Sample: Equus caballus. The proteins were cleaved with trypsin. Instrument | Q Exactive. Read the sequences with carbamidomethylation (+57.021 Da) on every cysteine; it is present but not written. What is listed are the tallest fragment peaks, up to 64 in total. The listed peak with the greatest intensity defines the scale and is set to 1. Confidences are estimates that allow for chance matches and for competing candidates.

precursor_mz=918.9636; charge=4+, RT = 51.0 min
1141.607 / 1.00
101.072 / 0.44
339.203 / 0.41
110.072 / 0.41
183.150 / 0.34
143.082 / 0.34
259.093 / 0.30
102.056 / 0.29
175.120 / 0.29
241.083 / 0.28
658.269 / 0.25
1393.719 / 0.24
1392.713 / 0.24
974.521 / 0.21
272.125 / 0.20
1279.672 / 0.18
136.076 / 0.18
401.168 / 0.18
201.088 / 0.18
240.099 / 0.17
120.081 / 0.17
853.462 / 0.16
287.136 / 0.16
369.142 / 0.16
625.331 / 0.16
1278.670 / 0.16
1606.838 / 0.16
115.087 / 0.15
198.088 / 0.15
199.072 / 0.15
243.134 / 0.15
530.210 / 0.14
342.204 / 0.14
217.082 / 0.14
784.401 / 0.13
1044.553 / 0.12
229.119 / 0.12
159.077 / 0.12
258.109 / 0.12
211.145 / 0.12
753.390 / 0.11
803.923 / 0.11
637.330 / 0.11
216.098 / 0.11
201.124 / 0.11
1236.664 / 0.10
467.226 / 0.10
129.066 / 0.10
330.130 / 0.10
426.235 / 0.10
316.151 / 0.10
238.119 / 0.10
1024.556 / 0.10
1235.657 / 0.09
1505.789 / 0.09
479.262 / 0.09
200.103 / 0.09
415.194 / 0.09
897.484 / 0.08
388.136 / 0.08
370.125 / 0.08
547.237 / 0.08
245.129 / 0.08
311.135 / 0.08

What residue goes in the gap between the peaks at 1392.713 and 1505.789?
The separation is 113.076, consistent with leucine or isoleucine (L/I) at residue mass 113.084.

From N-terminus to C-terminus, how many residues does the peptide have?
32 residues long.

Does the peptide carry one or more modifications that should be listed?
No, nothing to report.

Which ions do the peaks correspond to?
175.120 [y(1)]; 467.226 [y(3)]; 637.330 [y(5)]; 784.401 [y(6)]; 897.484 [y(7)]; 1044.553 [y(8)]; 1141.607 [y(9)]; 1278.670 [y(10)]; 1392.713 [y(11)]; 1505.789 [y(12)]; 1606.838 [y(13)]; 803.923 [y(13)++]; 853.462 [y(14)++]; 974.521 [y(16)++]; 143.082 [b(2)]; 272.125 [b(3)]; 401.168 [b(4)]; 530.210 [b(5)]; 658.269 [b(6)]; 287.136 [y(2)-NH3]; 115.087 [a(2)]; 159.077 [int(SA)]; 183.150 [int(PI-CO)]; 198.088 [int(QS-H2O)]; 199.072 [int(SE-H2O)]; 200.103 [int(AQ)]; 201.088 [int(AE)]; 201.124 [int(VT)]; 211.145 [int(PI)]; 216.098 [int(QS)]; 217.082 [int(SE)]; 229.119 [int(EV)]; 240.099 [int(EQ-H2O)]; 241.083 [int(EE-H2O)]; 243.134 [int(LE)]; 245.129 [int(PF)]; 258.109 [int(EQ)]; 259.093 [int(EE)]; 316.151 [int(SEV)]; 330.130 [int(AEE)]; 339.203 [int(QPI)]; 342.204 [int(EVL)]; 370.125 [int(EEE-H2O)]; 388.136 [int(EEE)]; 415.194 [int(QSAQ)]; 426.235 [int(PIQS)]; 625.331 [int(PIQSAQ)]; 101.072 [immonium Q]; 102.056 [immonium E]; 110.072 [immonium H]; 120.081 [immonium F]; 136.076 [immonium Y]; 1279.672 [y(10) 13C]; 1393.719 [y(11) 13C]

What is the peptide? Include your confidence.
AAEEEQPIQSAQQSEVLEVTLNHPFLFAVYER
Est. probability: 0.99

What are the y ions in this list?
y1, y3, y5, y6, y7, y8, y9, y10, y11, y12, y13, y14 and y16.

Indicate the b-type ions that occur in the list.
b2, b3, b4, b5 and b6.

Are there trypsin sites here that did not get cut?
None were missed.

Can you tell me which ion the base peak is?
At m/z 1141.607 the ion is y(9), which denotes the last 9 residues (PFLFAVYER), charge 1+.